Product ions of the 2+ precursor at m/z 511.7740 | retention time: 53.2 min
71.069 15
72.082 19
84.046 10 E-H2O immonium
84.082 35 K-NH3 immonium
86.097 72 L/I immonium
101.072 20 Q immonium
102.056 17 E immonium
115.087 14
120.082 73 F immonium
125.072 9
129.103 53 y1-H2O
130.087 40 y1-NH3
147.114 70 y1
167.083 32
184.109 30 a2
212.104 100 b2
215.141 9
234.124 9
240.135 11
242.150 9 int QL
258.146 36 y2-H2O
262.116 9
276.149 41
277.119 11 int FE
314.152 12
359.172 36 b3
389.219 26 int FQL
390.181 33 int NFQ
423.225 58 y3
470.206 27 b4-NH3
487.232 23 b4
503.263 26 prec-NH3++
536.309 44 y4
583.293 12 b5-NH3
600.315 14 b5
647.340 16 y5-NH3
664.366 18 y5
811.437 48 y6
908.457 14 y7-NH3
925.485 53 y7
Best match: PNFQLFEK
How sure: near certain
Modifications: none; Share of listed intensity explained: 85%; Bonds covered: 6 of 7; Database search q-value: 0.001; Protein's organism: Homo sapiens; Measured neutral mass: 1021.533 Da; Termini: one end was not made by the enzyme; Order taken from the database: F6-E7

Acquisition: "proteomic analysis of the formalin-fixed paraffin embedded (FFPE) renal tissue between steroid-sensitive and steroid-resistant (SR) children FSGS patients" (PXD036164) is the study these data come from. The sample material stems from Homo sapiens. Conditions of this sample: material: kidney biopsy, formalin-fixed paraffin-embedded; clinical group: focal segmental glomerulosclerosis (children). Cleavage enzyme: trypsin. The peptide ions were fragmented by HCD; the mass spectrometer was Q Exactive HF.